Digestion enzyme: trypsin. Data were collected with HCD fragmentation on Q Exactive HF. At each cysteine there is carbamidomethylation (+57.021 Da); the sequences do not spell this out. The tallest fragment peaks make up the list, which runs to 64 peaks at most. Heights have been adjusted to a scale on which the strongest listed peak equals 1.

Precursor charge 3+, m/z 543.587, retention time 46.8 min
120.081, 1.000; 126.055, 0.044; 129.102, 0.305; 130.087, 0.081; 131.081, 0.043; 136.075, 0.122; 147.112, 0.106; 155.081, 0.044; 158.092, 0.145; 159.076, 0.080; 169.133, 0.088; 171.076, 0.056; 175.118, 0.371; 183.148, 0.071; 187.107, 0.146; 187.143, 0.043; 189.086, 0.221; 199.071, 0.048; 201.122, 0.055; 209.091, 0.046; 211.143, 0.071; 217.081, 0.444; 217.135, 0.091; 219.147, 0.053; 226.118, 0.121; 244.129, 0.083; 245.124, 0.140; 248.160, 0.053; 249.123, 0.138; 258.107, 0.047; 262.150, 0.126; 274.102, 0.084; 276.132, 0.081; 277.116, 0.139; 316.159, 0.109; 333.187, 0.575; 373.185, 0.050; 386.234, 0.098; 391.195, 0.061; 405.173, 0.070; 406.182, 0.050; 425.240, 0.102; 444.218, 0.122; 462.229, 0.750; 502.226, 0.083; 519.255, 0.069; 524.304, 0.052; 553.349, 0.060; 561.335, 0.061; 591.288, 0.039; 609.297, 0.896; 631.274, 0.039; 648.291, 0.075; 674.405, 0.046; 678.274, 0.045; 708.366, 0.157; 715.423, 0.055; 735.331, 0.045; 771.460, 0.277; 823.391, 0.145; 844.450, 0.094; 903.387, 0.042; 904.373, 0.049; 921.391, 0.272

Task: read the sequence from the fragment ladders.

With m/z 543.587 and charge 3+, the precursor has a neutral mass of 1627.739 Da.

y series, reading in from the C-terminus, initial value water plus a proton (19.018):
y1 175.118: +156.100 = R
y2 262.150: +87.032 = S
y3 333.187: +71.037 = A
y4 462.229: +129.042 = E
y5 609.297: +147.068 = F
y6 708.366: +99.069 = V
y7 823.391: +115.025 = D
Step from the last y ion to MH+: 805.36 = an unresolved gap

From the N-terminus, the b series, with one proton (1.007) as its origin:
b2 244.129: +243.122 = a gap consistent with D + K, or R + S
b3 391.195: +147.066 = F
b4 519.255: +128.060 = Q
b5 648.291: +129.036 = E
b6 735.331: +87.040 = S
b? 921.391: +186.060 = a gap consistent with W, or A + D, or E + G

Across the two ladders, b 735.331 to the complement of y 823.391: 71.03 = A

Result: [243.122 Da]FQESADVFEASR, incomplete where a mass is shown.

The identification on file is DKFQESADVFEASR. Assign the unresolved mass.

- DK: calculated 243.122, observed 243.122
Total: 1627.748 Da calculated, 1627.739 Da from the precursor.

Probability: 98%
Assignments: y1 at 175.118 | y2 at 262.150 | y3 at 333.187 | y4 at 462.229 | y5 at 609.297 | y6 at 708.366 | y7 at 823.391 | b2 at 244.129 | b3 at 391.195 | b4 at 519.255 | b5 at 648.291 | b6 at 735.331 | b8 at 921.391 | y1-NH3 at 158.092 | y2-NH3 at 245.124 | y3-NH3 at 316.159 | y4-H2O at 444.218 | y5-H2O at 591.288 | b2-H2O at 226.118 | b3-H2O at 373.185 | b4-NH3 at 502.226 | b5-NH3 at 631.274 | b8-H2O at 903.387 | b8-NH3 at 904.373 | int. SA-CO at 131.081 | int. SA at 159.076 | int. ES-CO at 189.086 | int. ES-H2O at 199.071 | int. ES at 217.081 | int. FE-CO at 249.123 | int. QE at 258.107 | int. SAD at 274.102 | int. FQ at 276.132 | int. FE at 277.116 | int. FQE at 405.173 | immonium F at 120.081